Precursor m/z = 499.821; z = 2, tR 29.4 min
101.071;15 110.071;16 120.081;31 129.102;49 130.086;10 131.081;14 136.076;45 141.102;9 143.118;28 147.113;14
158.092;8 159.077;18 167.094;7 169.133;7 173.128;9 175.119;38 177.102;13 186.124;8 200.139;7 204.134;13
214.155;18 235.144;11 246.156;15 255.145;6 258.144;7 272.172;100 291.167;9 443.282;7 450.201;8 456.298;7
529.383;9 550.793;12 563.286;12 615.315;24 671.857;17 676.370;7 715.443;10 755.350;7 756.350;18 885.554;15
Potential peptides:
#1 IGIE[Carbamidomethyl]IIKR 0.90
Modified residues: carbamidomethylation on E4 | Elemental formula: C45H83N13O12 | Share of listed intensity explained: 17% | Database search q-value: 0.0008 | Neutral mass: 997.627 Da | Residues the ladder does not order: G2-I3, I5-K7
Fragment annotation: y1 at 175.119; y4 at 529.383; y5 at 715.443; y7 at 885.554; y7(2+) at 443.282; y1-NH3 at 158.092; a2 at 143.118

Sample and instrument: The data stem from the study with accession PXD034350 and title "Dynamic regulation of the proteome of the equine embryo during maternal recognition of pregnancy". Biological source: Equus caballus. Recorded for this sample: material: embryo (conceptus). Protein digestion was performed with trypsin. Precursors were fragmented using HCD; instrument: Q Exactive HF.